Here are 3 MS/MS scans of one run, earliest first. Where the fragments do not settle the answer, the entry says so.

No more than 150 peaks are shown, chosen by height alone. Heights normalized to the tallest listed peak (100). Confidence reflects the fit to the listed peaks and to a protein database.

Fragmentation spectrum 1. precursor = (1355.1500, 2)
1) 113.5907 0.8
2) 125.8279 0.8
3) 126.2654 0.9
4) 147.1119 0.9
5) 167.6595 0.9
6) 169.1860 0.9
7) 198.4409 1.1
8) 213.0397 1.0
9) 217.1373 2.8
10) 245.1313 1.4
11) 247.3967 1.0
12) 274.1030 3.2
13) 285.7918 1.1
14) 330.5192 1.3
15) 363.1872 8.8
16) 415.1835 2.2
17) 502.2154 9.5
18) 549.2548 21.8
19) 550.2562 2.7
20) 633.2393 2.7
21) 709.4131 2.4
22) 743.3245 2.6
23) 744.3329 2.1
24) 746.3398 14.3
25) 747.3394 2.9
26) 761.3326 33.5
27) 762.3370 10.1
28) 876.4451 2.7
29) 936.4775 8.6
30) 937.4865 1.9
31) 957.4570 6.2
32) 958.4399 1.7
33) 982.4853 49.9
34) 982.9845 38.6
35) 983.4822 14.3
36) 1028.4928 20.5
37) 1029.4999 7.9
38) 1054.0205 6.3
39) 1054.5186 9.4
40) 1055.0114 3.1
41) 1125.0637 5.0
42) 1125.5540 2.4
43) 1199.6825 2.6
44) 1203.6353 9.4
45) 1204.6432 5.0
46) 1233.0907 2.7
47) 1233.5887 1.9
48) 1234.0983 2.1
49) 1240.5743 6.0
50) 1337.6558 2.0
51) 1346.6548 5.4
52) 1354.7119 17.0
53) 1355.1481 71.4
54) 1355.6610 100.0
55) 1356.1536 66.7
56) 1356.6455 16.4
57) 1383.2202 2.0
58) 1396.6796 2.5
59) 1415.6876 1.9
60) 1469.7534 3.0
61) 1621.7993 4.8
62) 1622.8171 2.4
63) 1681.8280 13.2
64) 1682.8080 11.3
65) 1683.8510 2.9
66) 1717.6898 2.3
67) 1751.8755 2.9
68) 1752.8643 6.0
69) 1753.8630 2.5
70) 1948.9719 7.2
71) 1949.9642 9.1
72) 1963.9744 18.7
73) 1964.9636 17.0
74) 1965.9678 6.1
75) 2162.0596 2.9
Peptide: MISEGLDPDLLERPDAPVPDGESEK 0.99
Precursor mass error: +0.1 ppm | Explained intensity: 84% | Bond coverage: 12 of 24 | Neutral mass: 2708.285 Da | Order taken from the database: M1-I2, S3-E4, G5-D7, P8-D9, L10-E12, P14-D15, P17-V18, P19-D20, G21-E22, S23-E24
Ions assigned: 147.11 y1, 217.14 a2, 245.13 b2, 274.10 internal SEG, 363.19 y3, 415.18 internal EGLD, 549.25 y5, 550.26 y5+i, 743.32 y7-H2O, 744.33 y7-H2O+i, 746.34 b7, 747.34 b7+i, 761.33 y7, 762.34 y7+i, 876.45 y16^2, 957.46 y9, 958.44 b9, 982.49 y18^2, 982.98 y18^2+i, 983.48 y18^2+2i, 1028.49 y10, 1029.50 y10+i, 1125.06 y21^2, 1233.09 y23^2, 1233.59 y23^2+i, 1234.10 y23^2+2i, 1240.57 y12, 1346.65 precursor-NH3^2, 1355.15 precursor^2, 1355.66 precursor^2+i, 1356.15 precursor^2+2i, 1356.65 precursor^2+3i, 1396.68 y13, 1469.75 b13, 1621.80 y15-NH3, 1681.83 b15, 1751.88 y16, 1752.86 b16, 1753.86 b16+i, 1948.97 b18, 1949.96 b18+i, 1963.97 y18, 1964.96 y18+i, 1965.97 y18+2i

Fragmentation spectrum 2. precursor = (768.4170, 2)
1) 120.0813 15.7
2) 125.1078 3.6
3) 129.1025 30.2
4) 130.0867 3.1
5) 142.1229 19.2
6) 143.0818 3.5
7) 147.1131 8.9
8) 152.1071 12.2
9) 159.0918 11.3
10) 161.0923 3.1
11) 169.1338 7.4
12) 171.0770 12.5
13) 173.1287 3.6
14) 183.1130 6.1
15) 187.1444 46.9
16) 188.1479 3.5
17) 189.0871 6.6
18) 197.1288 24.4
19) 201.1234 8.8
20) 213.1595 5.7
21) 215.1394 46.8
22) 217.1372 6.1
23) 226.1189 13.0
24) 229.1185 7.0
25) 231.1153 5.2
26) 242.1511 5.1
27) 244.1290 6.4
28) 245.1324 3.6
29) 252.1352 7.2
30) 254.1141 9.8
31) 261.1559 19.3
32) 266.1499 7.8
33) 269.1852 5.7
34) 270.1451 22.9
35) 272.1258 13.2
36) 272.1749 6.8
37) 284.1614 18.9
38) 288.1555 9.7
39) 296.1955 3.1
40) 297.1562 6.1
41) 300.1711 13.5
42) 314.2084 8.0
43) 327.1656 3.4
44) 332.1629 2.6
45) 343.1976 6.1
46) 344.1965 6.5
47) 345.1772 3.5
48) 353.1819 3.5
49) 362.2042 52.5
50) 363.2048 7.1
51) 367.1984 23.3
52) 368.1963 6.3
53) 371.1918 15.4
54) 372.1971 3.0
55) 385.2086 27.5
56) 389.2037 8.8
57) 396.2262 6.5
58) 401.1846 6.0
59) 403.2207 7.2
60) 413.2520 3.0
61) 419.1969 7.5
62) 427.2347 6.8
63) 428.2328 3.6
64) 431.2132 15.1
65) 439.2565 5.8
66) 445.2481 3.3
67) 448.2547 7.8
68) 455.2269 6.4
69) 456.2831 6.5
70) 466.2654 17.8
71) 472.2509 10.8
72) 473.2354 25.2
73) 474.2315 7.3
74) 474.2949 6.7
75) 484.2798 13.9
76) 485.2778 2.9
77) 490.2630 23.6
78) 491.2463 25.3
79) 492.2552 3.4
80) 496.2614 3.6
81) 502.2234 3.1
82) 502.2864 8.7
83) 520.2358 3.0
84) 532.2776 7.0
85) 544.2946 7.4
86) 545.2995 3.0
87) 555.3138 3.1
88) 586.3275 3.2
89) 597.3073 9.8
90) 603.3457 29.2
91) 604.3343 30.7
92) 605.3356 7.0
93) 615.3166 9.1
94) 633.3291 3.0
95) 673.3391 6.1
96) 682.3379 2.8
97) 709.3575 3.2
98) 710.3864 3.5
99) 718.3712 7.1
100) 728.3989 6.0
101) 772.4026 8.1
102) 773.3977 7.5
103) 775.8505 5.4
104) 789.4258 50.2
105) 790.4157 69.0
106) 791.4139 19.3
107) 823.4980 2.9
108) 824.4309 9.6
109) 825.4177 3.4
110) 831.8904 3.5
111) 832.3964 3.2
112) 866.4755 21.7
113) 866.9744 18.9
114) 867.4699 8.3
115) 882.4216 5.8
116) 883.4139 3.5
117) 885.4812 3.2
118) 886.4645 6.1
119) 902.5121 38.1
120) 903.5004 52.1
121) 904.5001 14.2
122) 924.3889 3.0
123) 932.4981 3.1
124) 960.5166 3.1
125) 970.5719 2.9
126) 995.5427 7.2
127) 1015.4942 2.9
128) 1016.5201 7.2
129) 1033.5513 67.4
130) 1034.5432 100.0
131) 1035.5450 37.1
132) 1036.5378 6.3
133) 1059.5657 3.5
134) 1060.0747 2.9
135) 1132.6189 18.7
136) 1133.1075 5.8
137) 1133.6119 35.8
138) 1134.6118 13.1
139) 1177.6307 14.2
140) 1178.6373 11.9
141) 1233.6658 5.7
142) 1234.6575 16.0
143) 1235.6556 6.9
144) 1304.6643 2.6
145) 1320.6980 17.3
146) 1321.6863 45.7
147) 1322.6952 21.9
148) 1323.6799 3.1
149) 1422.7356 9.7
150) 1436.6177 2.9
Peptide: LTSTVMLWLQTNK picked at isotope +1 0.45 / LTSTVMLWLQ(deam)TNK 0.45
Neutral mass: 1534.819 Da (M+1 peak)
Ions assigned, taking the likeliest candidate: 129.10 y1-H2O, 130.09 y1-NH3, 147.11 y1, 159.09 imm(W), 187.14 a2, 188.15 a2+i, 197.13 b2-H2O, 215.14 b2, 244.13 y2-NH3, 261.16 y2, 270.15 internal STV-H2O, 284.16 b3-H2O, 288.16 internal STV, 332.16 internal TVM, 343.20 internal LQT, 344.20 y3-H2O, 345.18 y3-NH3, 362.20 y3, 363.20 y3+i, 385.21 b4-H2O, 389.20 internal TSTV, 403.22 b4, 413.25 internal LWL, 419.20 internal STVM, 428.23 internal WLQ, 431.21 internal MLW, 445.25 internal TVML, 472.25 y4-H2O, 473.24 y4-NH3, 474.29 a5, 484.28 b5-H2O, 490.26 y4, 502.29 b5, 544.29 internal MLWL, 545.30 internal MLWL+i, 603.35 y5, 605.34 a6, 615.32 b6-H2O, 633.33 b6, 728.40 b7-H2O, 772.40 y6-NH3, 789.43 y6, 885.48 y7-NH3, 902.51 y7, 904.50 a8, 932.50 b8, 1016.52 y8-NH3, 1033.55 y8, 1132.62 y9, 1233.67 y10, 1320.70 y11

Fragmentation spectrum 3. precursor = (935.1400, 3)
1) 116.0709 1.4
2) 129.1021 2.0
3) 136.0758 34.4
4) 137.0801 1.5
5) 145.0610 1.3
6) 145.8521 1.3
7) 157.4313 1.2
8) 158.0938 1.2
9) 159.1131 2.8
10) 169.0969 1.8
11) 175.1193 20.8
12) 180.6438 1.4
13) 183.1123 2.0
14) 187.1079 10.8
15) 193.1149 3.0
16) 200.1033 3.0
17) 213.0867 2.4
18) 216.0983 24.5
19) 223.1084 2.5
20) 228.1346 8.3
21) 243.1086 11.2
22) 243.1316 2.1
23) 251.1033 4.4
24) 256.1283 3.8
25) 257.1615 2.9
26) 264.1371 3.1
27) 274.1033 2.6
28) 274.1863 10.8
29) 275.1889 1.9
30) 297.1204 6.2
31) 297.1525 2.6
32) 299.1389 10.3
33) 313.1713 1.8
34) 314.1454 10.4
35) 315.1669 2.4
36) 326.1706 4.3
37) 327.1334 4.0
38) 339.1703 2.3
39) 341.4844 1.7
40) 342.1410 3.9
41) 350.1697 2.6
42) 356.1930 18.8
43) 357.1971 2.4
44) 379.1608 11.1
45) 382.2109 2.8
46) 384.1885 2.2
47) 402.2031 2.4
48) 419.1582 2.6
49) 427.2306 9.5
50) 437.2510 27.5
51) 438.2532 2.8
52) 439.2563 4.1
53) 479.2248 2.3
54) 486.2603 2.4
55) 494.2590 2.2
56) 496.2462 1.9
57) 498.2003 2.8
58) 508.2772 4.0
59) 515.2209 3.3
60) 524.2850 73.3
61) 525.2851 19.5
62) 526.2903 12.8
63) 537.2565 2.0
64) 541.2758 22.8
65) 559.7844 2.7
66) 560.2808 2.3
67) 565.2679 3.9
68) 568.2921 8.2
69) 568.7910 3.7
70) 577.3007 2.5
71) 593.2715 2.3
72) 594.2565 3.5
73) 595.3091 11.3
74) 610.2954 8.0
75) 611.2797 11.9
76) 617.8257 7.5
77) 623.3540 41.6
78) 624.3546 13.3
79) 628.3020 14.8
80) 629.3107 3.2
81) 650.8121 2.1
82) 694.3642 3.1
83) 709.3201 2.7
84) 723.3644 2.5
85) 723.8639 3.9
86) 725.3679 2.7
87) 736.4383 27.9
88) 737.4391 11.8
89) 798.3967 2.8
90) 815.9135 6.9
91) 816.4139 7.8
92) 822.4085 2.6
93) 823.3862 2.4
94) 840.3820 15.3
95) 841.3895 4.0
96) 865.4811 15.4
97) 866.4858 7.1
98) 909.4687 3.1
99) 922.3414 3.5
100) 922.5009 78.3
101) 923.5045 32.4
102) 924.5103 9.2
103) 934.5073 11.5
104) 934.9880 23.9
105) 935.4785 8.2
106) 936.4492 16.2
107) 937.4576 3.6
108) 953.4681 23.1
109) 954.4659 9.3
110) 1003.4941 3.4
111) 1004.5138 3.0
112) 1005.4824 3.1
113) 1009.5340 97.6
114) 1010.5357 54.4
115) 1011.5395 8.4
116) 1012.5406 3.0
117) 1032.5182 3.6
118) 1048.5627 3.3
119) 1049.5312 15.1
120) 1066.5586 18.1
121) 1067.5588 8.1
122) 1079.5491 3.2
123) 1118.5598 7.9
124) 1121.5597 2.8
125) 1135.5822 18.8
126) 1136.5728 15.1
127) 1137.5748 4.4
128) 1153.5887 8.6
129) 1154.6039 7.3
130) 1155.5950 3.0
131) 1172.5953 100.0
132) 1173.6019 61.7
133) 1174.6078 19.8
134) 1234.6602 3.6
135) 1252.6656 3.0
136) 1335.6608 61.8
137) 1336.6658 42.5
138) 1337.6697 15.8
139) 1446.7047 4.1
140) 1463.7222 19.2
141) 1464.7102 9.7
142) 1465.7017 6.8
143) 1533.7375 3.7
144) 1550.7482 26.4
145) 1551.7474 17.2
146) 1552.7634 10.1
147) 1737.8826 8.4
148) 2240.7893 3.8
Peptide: INQANSPDLLSVSQYYSGELVSYVR picked at isotope +1 0.90
Explained intensity: 82% | Bond coverage: 23 of 24 | Neutral mass: 2802.398 Da (M+1 peak) | Order taken from the database: I1-N2
Ions assigned: 136.08 imm(Y), 137.08 imm(Y)+i, 145.06 internal SG, 158.09 y1-NH3, 159.11 internal SV-CO, 169.10 internal SV-H2O, 175.12 y1, 187.11 internal SV, 200.10 internal QA, 213.09 internal PD, 216.10 internal SQ, 223.11 internal YS-CO, 228.13 b2, 243.11 internal NQ, 251.10 internal YS, 257.16 y2-NH3, 274.10 internal SGE, 274.19 y2, 275.19 y2+i, 299.14 internal YY-CO, 314.15 internal NQA, 315.17 internal VSQ, 326.17 internal PDL, 327.13 internal YY, 339.17 b3-NH3, 350.17 internal VSY, 356.19 b3, 357.20 b3+i, 379.16 internal SQY, 427.23 b4, 437.25 y3, 438.25 y3+i, 439.26 internal PDLL, 524.29 y4, 525.29 y4+i, 526.29 internal PDLLS, 541.28 b5, 610.30 b6-H2O, 611.28 b6-NH3, 623.35 y5, 624.35 y5+i, 628.30 b6, 629.31 b6+i, 723.36 y12-H2O^2, 723.86 y12-H2O^2+i, 725.37 b7, 736.44 y6, 737.44 y6+i, 816.41 y14-H2O^2, 840.38 b8, 841.39 b8+i, 865.48 y7, 866.49 y7+i, 922.50 y8, 923.50 y8+i, 924.51 y8+2i, 953.47 b9, 954.47 b9+i, 1009.53 y9, 1010.54 y9+i, 1011.54 y9+2i, 1012.54 y9+3i, 1049.53 b10-NH3, 1066.56 b10, 1067.56 b10+i, 1079.55 y19-NH3^2, 1135.58 b11-H2O, 1153.59 b11, 1172.60 y10, 1173.60 y10+i, 1174.61 y10+2i, 1234.66 b12-H2O, 1252.67 b12, 1335.66 y11, 1336.67 y11+i, 1337.67 y11+2i, 1446.70 y12-NH3, 1463.72 y12, 1533.74 y13-NH3, 1550.75 y13, 1551.75 y13+i, 1552.76 y13+2i

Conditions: The sample was prepared from Homo sapiens. For digestion, trypsin was used. Which fragmentation method? HCD.